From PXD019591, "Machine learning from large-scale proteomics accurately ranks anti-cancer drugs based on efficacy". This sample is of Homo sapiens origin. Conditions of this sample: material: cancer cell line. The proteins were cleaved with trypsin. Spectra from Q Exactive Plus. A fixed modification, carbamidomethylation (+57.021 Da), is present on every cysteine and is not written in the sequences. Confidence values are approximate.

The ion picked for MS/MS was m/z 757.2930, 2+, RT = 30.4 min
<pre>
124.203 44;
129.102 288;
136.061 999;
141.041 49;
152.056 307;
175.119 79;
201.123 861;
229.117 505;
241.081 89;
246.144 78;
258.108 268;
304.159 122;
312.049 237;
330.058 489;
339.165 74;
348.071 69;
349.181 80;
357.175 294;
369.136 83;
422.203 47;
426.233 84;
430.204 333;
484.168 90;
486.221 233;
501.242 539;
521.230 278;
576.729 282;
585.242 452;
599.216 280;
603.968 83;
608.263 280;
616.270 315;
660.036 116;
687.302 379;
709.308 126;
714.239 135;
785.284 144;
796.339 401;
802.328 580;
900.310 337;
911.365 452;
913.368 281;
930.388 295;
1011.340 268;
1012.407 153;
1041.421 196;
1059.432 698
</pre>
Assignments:
175.12	y1+
304.16	y2+
599.22	y5+
714.24	y6+
785.28	y7+
900.31	y8+
229.12	b2+
357.18	b3+
486.22	b4+
430.20	y4-H3PO4+
501.24	y5-H3PO4+
616.27	y6-H3PO4+
687.30	y7-H3PO4+
802.33	y8-H3PO4+
930.39	y9-H3PO4+
1011.34	y9-NH3+
1059.43	y10-H3PO4+
339.17	b3-H2O+
201.12	a2+
258.11	QE internal
Plausible peptides: {"DLQEQDADAGS[+79.9663]ER": "confident, 99%"}
Calculated mass: 1512.5730 Da; Matched intensity: 52%; Cleavages seen: 9 of 12; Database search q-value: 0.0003; From protein: Putative ATP-dependent RNA helicase DHX57 (DHX57, Q6P158); Order taken from the database: D1-L2, A9-S11